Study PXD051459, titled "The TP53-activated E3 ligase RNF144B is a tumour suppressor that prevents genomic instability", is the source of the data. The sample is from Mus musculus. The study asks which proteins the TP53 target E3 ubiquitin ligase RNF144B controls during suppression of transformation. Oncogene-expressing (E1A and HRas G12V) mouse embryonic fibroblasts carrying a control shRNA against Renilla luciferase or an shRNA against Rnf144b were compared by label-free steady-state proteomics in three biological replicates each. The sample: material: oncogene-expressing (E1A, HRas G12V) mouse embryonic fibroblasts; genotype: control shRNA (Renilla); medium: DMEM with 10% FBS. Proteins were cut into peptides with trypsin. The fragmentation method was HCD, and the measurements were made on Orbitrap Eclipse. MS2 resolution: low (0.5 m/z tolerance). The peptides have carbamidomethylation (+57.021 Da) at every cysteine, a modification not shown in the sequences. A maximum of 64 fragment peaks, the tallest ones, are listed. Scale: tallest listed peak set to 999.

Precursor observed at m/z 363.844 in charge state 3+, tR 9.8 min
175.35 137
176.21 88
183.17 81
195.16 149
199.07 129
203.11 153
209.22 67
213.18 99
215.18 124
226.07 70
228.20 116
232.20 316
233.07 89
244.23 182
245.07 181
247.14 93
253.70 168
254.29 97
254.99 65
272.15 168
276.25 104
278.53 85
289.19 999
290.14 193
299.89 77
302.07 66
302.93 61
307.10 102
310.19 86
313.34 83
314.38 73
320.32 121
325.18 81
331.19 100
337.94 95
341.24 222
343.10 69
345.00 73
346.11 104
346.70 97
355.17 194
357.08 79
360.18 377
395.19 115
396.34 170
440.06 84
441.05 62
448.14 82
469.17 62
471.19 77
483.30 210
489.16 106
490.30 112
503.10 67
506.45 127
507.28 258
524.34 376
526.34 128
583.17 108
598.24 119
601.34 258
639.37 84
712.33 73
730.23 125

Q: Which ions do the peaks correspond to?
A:
mz,ion
232.20,y2+ +GR
289.19,y3+ +G
360.18,y4+ +A
228.20,b2+ +KV
601.34,b5+ +EED
215.18,y2-NH3+
272.15,y3-NH3+
469.17,b4-NH3+
712.33,b6-H2O+

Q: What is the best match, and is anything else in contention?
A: KVEEDEAGGR
Reliability: high

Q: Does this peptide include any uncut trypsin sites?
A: Number missed: 1, directly after K1.

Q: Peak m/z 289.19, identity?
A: Peak m/z 289.19 -> y3+: the last 3 residues (GGR), charge 1+.

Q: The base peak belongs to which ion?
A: m/z 289.19 is due to y3+, that is, the last 3 residues (GGR), charge 1+.